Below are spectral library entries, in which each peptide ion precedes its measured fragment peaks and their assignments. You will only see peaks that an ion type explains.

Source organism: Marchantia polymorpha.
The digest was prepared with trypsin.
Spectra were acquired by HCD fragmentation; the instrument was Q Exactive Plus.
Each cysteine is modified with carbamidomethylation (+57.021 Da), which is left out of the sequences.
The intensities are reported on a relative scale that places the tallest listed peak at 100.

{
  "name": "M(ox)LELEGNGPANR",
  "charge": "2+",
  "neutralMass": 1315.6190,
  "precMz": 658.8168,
  "mz": [102.055, 104.053, 175.118, 197.128, 215.139, 225.122, 233.131, 243.133, 261.126, 326.170, 390.168, 457.249, 514.270, 628.315, 649.807, 650.299, 668.305, 685.334, 796.367, 814.378, 927.459, 1038.486, 1056.502],
  "intensity": [15, 14, 46, 23, 19, 8, 86, 20, 76, 17, 81, 12, 36, 14, 15, 8, 13, 100, 9, 77, 79, 19, 70],
  "annotation": ["imm E", "imm M", "y1", "b2-CH4SO", "int LE-CO", "int LE-H2O", "a2", "int LE", "b2", "b3-CH4SO", "b3", "y4", "y5", "y6", "parent-H2O++", "parent-NH3++", "y7-NH3", "y7", "y8-H2O", "y8", "y9", "y10-H2O", "y10"]
}
Estimated confidence: near certain

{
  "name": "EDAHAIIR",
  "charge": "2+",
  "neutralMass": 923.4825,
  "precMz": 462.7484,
  "mz": [102.055, 110.072, 158.092, 175.119, 181.108, 209.103, 217.082, 227.066, 245.077, 271.175, 280.140, 288.203, 305.195, 324.128, 340.713, 398.227, 401.287, 425.178, 435.162, 453.171, 453.743, 472.324, 496.212, 506.200, 524.208, 609.382, 619.282, 637.294, 680.418, 795.444],
  "intensity": [6, 52, 5, 26, 7, 22, 6, 8, 17, 6, 3, 14, 73, 2, 45, 20, 28, 8, 17, 7, 98, 100, 2, 10, 7, 31, 7, 4, 15, 6],
  "annotation": ["a1", "imm H", "y1-NH3", "y1", "int AH-CO", "int AH", "a2", "b2-H2O", "b2", "y2-NH3", "int AHA", "y2", "y5++", "int DAH", "y6++", "y7++", "y3", "a4", "b4-H2O", "b4", "parent-H2O++", "y4", "a5", "b5-H2O", "b5", "y5", "b6-H2O", "b6", "y6", "y7"]
}
Estimated confidence: near certain